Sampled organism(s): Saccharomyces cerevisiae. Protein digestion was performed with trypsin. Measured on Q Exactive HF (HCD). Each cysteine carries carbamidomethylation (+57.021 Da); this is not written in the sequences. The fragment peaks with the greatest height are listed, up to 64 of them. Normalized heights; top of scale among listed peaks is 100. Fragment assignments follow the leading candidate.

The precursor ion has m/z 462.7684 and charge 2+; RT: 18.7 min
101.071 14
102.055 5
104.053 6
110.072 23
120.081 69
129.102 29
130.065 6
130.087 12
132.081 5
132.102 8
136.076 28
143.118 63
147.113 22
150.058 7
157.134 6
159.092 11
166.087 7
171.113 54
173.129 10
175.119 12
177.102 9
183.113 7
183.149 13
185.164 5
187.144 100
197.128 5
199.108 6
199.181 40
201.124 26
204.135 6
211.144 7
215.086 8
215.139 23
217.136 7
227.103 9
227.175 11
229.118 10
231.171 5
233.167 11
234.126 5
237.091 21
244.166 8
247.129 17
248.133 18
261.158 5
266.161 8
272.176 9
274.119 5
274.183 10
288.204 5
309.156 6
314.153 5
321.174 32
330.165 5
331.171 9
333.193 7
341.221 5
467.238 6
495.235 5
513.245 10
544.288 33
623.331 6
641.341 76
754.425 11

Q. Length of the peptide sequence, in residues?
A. It has 8 residues.

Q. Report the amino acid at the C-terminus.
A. It is lysine (K).

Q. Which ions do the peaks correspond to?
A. 129.10 is y1-H2O, 130.09 is y1-NH3, 143.12 is a2, 147.11 is y1, 159.09 is imm(W), 171.11 is b2, 309.16 is int. PPN, 321.17 is y5²⁺, 333.19 is y2, 495.24 is int. PPNW, 544.29 is y4, 641.34 is y5, 754.43 is y6

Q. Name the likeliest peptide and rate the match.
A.
  AVLPPNWK (confidence 99%)

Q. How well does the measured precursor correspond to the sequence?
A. Calculation gives m/z 462.7687, hence an error of -0.7 ppm.